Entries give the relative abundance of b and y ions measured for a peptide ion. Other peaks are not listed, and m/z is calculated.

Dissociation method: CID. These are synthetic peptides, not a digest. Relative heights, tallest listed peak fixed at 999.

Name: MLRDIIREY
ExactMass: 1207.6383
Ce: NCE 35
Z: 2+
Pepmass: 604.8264
peak_list:
  - {mz: 182.081, relInt: 43, annotation: "y1"}
  - {mz: 245.132, relInt: 54, annotation: "b2"}
  - {mz: 258.634, relInt: 1, annotation: "b4^2"}
  - {mz: 290.658, relInt: 4, annotation: "y4^2"}
  - {mz: 311.124, relInt: 18, annotation: "y2"}
  - {mz: 315.176, relInt: 4, annotation: "b5^2"}
  - {mz: 371.718, relInt: 10, annotation: "b6^2"}
  - {mz: 401.233, relInt: 166, annotation: "b3"}
  - {mz: 404.714, relInt: 7, annotation: "y6^2"}
  - {mz: 449.768, relInt: 999, annotation: "b7^2"}
  - {mz: 467.225, relInt: 172, annotation: "y3"}
  - {mz: 482.764, relInt: 146, annotation: "y7^2"}
  - {mz: 514.289, relInt: 530, annotation: "b8^2"}
  - {mz: 516.260, relInt: 775, annotation: "b4"}
  - {mz: 539.306, relInt: 95, annotation: "y8^2"}
  - {mz: 580.309, relInt: 183, annotation: "y4"}
  - {mz: 629.344, relInt: 186, annotation: "b5"}
  - {mz: 693.393, relInt: 798, annotation: "y5"}
  - {mz: 742.428, relInt: 440, annotation: "b6"}
  - {mz: 808.420, relInt: 516, annotation: "y6"}
  - {mz: 898.529, relInt: 18, annotation: "b7"}
  - {mz: 964.521, relInt: 10, annotation: "y7"}
  - {mz: 1027.572, relInt: 13, annotation: "b8"}
  - {mz: 1077.605, relInt: 1, annotation: "y8"}

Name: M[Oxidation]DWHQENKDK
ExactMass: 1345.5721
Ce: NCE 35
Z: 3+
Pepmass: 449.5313
peak_list:
  - {mz: 147.113, relInt: 101, annotation: "y1"}
  - {mz: 252.642, relInt: 131, annotation: "y4^2"}
  - {mz: 262.140, relInt: 71, annotation: "y2"}
  - {mz: 263.070, relInt: 54, annotation: "b2"}
  - {mz: 293.608, relInt: 40, annotation: "b4^2"}
  - {mz: 317.164, relInt: 23, annotation: "y5^2"}
  - {mz: 357.637, relInt: 54, annotation: "b5^2"}
  - {mz: 381.193, relInt: 178, annotation: "y6^2"}
  - {mz: 390.235, relInt: 92, annotation: "y3"}
  - {mz: 449.149, relInt: 5, annotation: "b3"}
  - {mz: 449.723, relInt: 15, annotation: "y7^2"}
  - {mz: 479.180, relInt: 22, annotation: "b7^2"}
  - {mz: 504.278, relInt: 116, annotation: "y4"}
  - {mz: 542.762, relInt: 604, annotation: "y8^2"}
  - {mz: 543.227, relInt: 233, annotation: "b8^2"}
  - {mz: 586.208, relInt: 137, annotation: "b4"}
  - {mz: 600.276, relInt: 999, annotation: "y9^2"}
  - {mz: 600.741, relInt: 999, annotation: "b9^2"}
  - {mz: 633.320, relInt: 88, annotation: "y5"}
  - {mz: 714.266, relInt: 17, annotation: "b5"}
  - {mz: 761.379, relInt: 73, annotation: "y6"}
  - {mz: 843.309, relInt: 25, annotation: "b6"}
  - {mz: 898.438, relInt: 13, annotation: "y7"}
  - {mz: 957.352, relInt: 13, annotation: "b7"}
  - {mz: 1085.447, relInt: 2, annotation: "b8"}

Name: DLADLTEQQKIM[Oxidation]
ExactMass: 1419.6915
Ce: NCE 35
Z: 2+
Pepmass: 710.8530
peak_list:
  - {mz: 229.118, relInt: 77, annotation: "b2"}
  - {mz: 279.137, relInt: 295, annotation: "y2"}
  - {mz: 300.155, relInt: 153, annotation: "b3"}
  - {mz: 407.232, relInt: 474, annotation: "y3"}
  - {mz: 415.182, relInt: 293, annotation: "b4"}
  - {mz: 447.223, relInt: 24, annotation: "y7^2"}
  - {mz: 528.266, relInt: 451, annotation: "b5"}
  - {mz: 535.291, relInt: 349, annotation: "y4"}
  - {mz: 561.279, relInt: 197, annotation: "y9^2"}
  - {mz: 571.788, relInt: 221, annotation: "b10^2"}
  - {mz: 596.798, relInt: 341, annotation: "y10^2"}
  - {mz: 628.330, relInt: 113, annotation: "b11^2"}
  - {mz: 629.314, relInt: 405, annotation: "b6"}
  - {mz: 653.340, relInt: 39, annotation: "y11^2"}
  - {mz: 663.349, relInt: 389, annotation: "y5"}
  - {mz: 758.357, relInt: 168, annotation: "b7"}
  - {mz: 792.392, relInt: 385, annotation: "y6"}
  - {mz: 886.415, relInt: 222, annotation: "b8"}
  - {mz: 893.440, relInt: 665, annotation: "y7"}
  - {mz: 1006.524, relInt: 155, annotation: "y8"}
  - {mz: 1014.474, relInt: 379, annotation: "b9"}
  - {mz: 1121.551, relInt: 156, annotation: "y9"}
  - {mz: 1142.569, relInt: 365, annotation: "b10"}
  - {mz: 1192.588, relInt: 28, annotation: "y10"}
  - {mz: 1255.653, relInt: 999, annotation: "b11"}

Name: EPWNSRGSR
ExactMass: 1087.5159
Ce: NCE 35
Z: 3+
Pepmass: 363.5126
peak_list:
  - {mz: 160.090, relInt: 21, annotation: "y3^2"}
  - {mz: 175.119, relInt: 40, annotation: "y1"}
  - {mz: 227.103, relInt: 41, annotation: "b2"}
  - {mz: 238.140, relInt: 249, annotation: "y4^2"}
  - {mz: 262.151, relInt: 16, annotation: "y2"}
  - {mz: 281.656, relInt: 587, annotation: "y5^2"}
  - {mz: 319.172, relInt: 349, annotation: "y3"}
  - {mz: 338.678, relInt: 999, annotation: "y6^2"}
  - {mz: 385.683, relInt: 16, annotation: "b6^2"}
  - {mz: 413.182, relInt: 85, annotation: "b3"}
  - {mz: 414.193, relInt: 23, annotation: "b7^2"}
  - {mz: 431.718, relInt: 268, annotation: "y7^2"}
  - {mz: 457.709, relInt: 34, annotation: "b8^2"}
  - {mz: 475.274, relInt: 14, annotation: "y4"}
  - {mz: 480.244, relInt: 25, annotation: "y8^2"}
  - {mz: 527.225, relInt: 27, annotation: "b4"}
  - {mz: 562.306, relInt: 2, annotation: "y5"}
  - {mz: 614.257, relInt: 1, annotation: "b5"}
  - {mz: 676.349, relInt: 1, annotation: "y6"}
  - {mz: 827.379, relInt: 1, annotation: "b7"}
  - {mz: 862.428, relInt: 1, annotation: "y7"}

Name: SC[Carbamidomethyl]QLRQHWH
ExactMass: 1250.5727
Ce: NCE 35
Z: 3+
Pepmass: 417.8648
peak_list:
  - {mz: 156.077, relInt: 114, annotation: "y1"}
  - {mz: 240.111, relInt: 13, annotation: "y3^2"}
  - {mz: 248.070, relInt: 114, annotation: "b2"}
  - {mz: 304.140, relInt: 11, annotation: "y4^2"}
  - {mz: 323.160, relInt: 46, annotation: "b5^2"}
  - {mz: 342.156, relInt: 70, annotation: "y2"}
  - {mz: 376.129, relInt: 40, annotation: "b3"}
  - {mz: 382.191, relInt: 204, annotation: "y5^2"}
  - {mz: 387.190, relInt: 41, annotation: "b6^2"}
  - {mz: 438.733, relInt: 286, annotation: "y6^2"}
  - {mz: 455.719, relInt: 71, annotation: "b7^2"}
  - {mz: 479.215, relInt: 57, annotation: "y3"}
  - {mz: 489.213, relInt: 25, annotation: "b4"}
  - {mz: 502.762, relInt: 999, annotation: "y7^2"}
  - {mz: 548.759, relInt: 188, annotation: "b8^2"}
  - {mz: 582.778, relInt: 312, annotation: "y8^2"}
  - {mz: 607.274, relInt: 29, annotation: "y4"}
  - {mz: 645.314, relInt: 10, annotation: "b5"}
  - {mz: 763.375, relInt: 1, annotation: "y5"}
  - {mz: 773.372, relInt: 7, annotation: "b6"}
  - {mz: 876.459, relInt: 1, annotation: "y6"}
  - {mz: 910.431, relInt: 10, annotation: "b7"}

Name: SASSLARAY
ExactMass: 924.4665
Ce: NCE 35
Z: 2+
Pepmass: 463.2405
peak_list:
  - {mz: 159.076, relInt: 129, annotation: "b2"}
  - {mz: 182.081, relInt: 167, annotation: "y1"}
  - {mz: 246.108, relInt: 77, annotation: "b3"}
  - {mz: 253.118, relInt: 155, annotation: "y2"}
  - {mz: 297.174, relInt: 36, annotation: "y5^2"}
  - {mz: 333.140, relInt: 32, annotation: "b4"}
  - {mz: 337.185, relInt: 14, annotation: "b7^2"}
  - {mz: 340.690, relInt: 2, annotation: "y6^2"}
  - {mz: 372.704, relInt: 31, annotation: "b8^2"}
  - {mz: 384.206, relInt: 283, annotation: "y7^2"}
  - {mz: 409.219, relInt: 222, annotation: "y3"}
  - {mz: 419.725, relInt: 12, annotation: "y8^2"}
  - {mz: 446.225, relInt: 399, annotation: "b5"}
  - {mz: 480.257, relInt: 999, annotation: "y4"}
  - {mz: 517.262, relInt: 76, annotation: "b6"}
  - {mz: 593.341, relInt: 225, annotation: "y5"}
  - {mz: 673.363, relInt: 229, annotation: "b7"}
  - {mz: 680.373, relInt: 198, annotation: "y6"}
  - {mz: 744.400, relInt: 311, annotation: "b8"}
  - {mz: 767.405, relInt: 512, annotation: "y7"}
  - {mz: 838.442, relInt: 2, annotation: "y8"}

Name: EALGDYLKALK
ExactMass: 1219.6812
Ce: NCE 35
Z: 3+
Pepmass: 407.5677
peak_list:
  - {mz: 147.113, relInt: 20, annotation: "y1"}
  - {mz: 166.121, relInt: 1, annotation: "y3^2"}
  - {mz: 201.087, relInt: 16, annotation: "b2"}
  - {mz: 230.168, relInt: 41, annotation: "y4^2"}
  - {mz: 260.197, relInt: 11, annotation: "y2"}
  - {mz: 314.171, relInt: 5, annotation: "b3"}
  - {mz: 331.234, relInt: 11, annotation: "y3"}
  - {mz: 368.242, relInt: 147, annotation: "y6^2"}
  - {mz: 371.193, relInt: 5, annotation: "b4"}
  - {mz: 425.755, relInt: 77, annotation: "y7^2"}
  - {mz: 445.735, relInt: 9, annotation: "b8^2"}
  - {mz: 454.266, relInt: 999, annotation: "y8^2"}
  - {mz: 459.329, relInt: 4, annotation: "y4"}
  - {mz: 481.253, relInt: 44, annotation: "b9^2"}
  - {mz: 486.219, relInt: 6, annotation: "b5"}
  - {mz: 510.808, relInt: 151, annotation: "y9^2"}
  - {mz: 537.795, relInt: 16, annotation: "b10^2"}
  - {mz: 546.327, relInt: 10, annotation: "y10^2"}
  - {mz: 572.413, relInt: 3, annotation: "y5"}
  - {mz: 649.283, relInt: 1, annotation: "b6"}
  - {mz: 735.476, relInt: 3, annotation: "y6"}
  - {mz: 762.367, relInt: 1, annotation: "b7"}
  - {mz: 890.462, relInt: 1, annotation: "b8"}
  - {mz: 961.499, relInt: 1, annotation: "b9"}

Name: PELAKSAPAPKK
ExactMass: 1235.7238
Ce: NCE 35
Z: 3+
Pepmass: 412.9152
peak_list:
  - {mz: 138.108, relInt: 1, annotation: "y2^2"}
  - {mz: 147.113, relInt: 173, annotation: "y1"}
  - {mz: 222.152, relInt: 4, annotation: "y4^2"}
  - {mz: 227.103, relInt: 521, annotation: "b2"}
  - {mz: 270.679, relInt: 816, annotation: "y5^2"}
  - {mz: 275.208, relInt: 12, annotation: "y2"}
  - {mz: 306.197, relInt: 130, annotation: "y6^2"}
  - {mz: 313.679, relInt: 71, annotation: "b6^2"}
  - {mz: 340.187, relInt: 641, annotation: "b3"}
  - {mz: 349.198, relInt: 805, annotation: "b7^2"}
  - {mz: 349.713, relInt: 805, annotation: "y7^2"}
  - {mz: 372.261, relInt: 284, annotation: "y3"}
  - {mz: 397.724, relInt: 31, annotation: "b8^2"}
  - {mz: 411.224, relInt: 19, annotation: "b4"}
  - {mz: 443.298, relInt: 113, annotation: "y4"}
  - {mz: 481.769, relInt: 64, annotation: "b10^2"}
  - {mz: 505.821, relInt: 715, annotation: "y10^2"}
  - {mz: 539.319, relInt: 387, annotation: "b5"}
  - {mz: 540.350, relInt: 999, annotation: "y5"}
  - {mz: 545.816, relInt: 502, annotation: "b11^2"}
  - {mz: 570.343, relInt: 521, annotation: "y11^2"}
  - {mz: 611.388, relInt: 101, annotation: "y6"}
  - {mz: 626.351, relInt: 42, annotation: "b6"}
  - {mz: 697.388, relInt: 258, annotation: "b7"}
  - {mz: 698.420, relInt: 250, annotation: "y7"}
  - {mz: 794.441, relInt: 10, annotation: "b8"}
  - {mz: 826.515, relInt: 6, annotation: "y8"}
  - {mz: 865.478, relInt: 242, annotation: "b9"}
  - {mz: 897.552, relInt: 1, annotation: "y9"}
  - {mz: 962.531, relInt: 3, annotation: "b10"}

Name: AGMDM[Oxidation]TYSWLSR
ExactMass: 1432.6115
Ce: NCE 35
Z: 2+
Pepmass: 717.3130
peak_list:
  - {mz: 260.106, relInt: 101, annotation: "b3"}
  - {mz: 262.151, relInt: 380, annotation: "y2"}
  - {mz: 375.133, relInt: 662, annotation: "b4"}
  - {mz: 375.235, relInt: 662, annotation: "y3"}
  - {mz: 406.208, relInt: 34, annotation: "y6^2"}
  - {mz: 522.169, relInt: 342, annotation: "b5"}
  - {mz: 530.250, relInt: 126, annotation: "y8^2"}
  - {mz: 561.314, relInt: 654, annotation: "y4"}
  - {mz: 623.216, relInt: 523, annotation: "b6"}
  - {mz: 648.346, relInt: 948, annotation: "y5"}
  - {mz: 653.284, relInt: 797, annotation: "y10^2"}
  - {mz: 786.280, relInt: 345, annotation: "b7"}
  - {mz: 811.410, relInt: 849, annotation: "y6"}
  - {mz: 873.312, relInt: 223, annotation: "b8"}
  - {mz: 912.457, relInt: 999, annotation: "y7"}
  - {mz: 1059.391, relInt: 561, annotation: "b9"}
  - {mz: 1059.493, relInt: 561, annotation: "y8"}
  - {mz: 1172.475, relInt: 470, annotation: "b10"}
  - {mz: 1174.520, relInt: 294, annotation: "y9"}
  - {mz: 1259.507, relInt: 194, annotation: "b11"}
  - {mz: 1305.560, relInt: 156, annotation: "y10"}
  - {mz: 1362.582, relInt: 2, annotation: "y11"}

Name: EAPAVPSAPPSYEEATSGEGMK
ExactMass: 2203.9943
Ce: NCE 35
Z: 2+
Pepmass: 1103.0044
peak_list:
  - {mz: 369.177, relInt: 19, annotation: "b4"}
  - {mz: 464.217, relInt: 3, annotation: "y4"}
  - {mz: 468.245, relInt: 197, annotation: "b5"}
  - {mz: 565.298, relInt: 4, annotation: "b6"}
  - {mz: 608.271, relInt: 24, annotation: "y6"}
  - {mz: 652.330, relInt: 9, annotation: "b7"}
  - {mz: 693.298, relInt: 8, annotation: "y13^2"}
  - {mz: 709.319, relInt: 17, annotation: "y7"}
  - {mz: 723.367, relInt: 243, annotation: "b8"}
  - {mz: 780.356, relInt: 19, annotation: "y8"}
  - {mz: 820.420, relInt: 5, annotation: "b9"}
  - {mz: 820.859, relInt: 5, annotation: "y16^2"}
  - {mz: 909.398, relInt: 20, annotation: "y9"}
  - {mz: 917.473, relInt: 5, annotation: "b10"}
  - {mz: 954.438, relInt: 2, annotation: "y19^2"}
  - {mz: 1004.505, relInt: 28, annotation: "b11"}
  - {mz: 1038.441, relInt: 23, annotation: "y10"}
  - {mz: 1038.483, relInt: 23, annotation: "y21^2"}
  - {mz: 1167.568, relInt: 7, annotation: "b12"}
  - {mz: 1201.504, relInt: 14, annotation: "y11"}
  - {mz: 1296.611, relInt: 5, annotation: "b13"}
  - {mz: 1385.589, relInt: 26, annotation: "y13"}
  - {mz: 1425.653, relInt: 6, annotation: "b14"}
  - {mz: 1482.642, relInt: 700, annotation: "y14"}
  - {mz: 1496.690, relInt: 2, annotation: "b15"}
  - {mz: 1553.679, relInt: 31, annotation: "y15"}
  - {mz: 1597.738, relInt: 7, annotation: "b16"}
  - {mz: 1684.770, relInt: 5, annotation: "b17"}
  - {mz: 1737.764, relInt: 999, annotation: "y17"}
  - {mz: 1741.792, relInt: 3, annotation: "b18"}
  - {mz: 1836.832, relInt: 10, annotation: "y18"}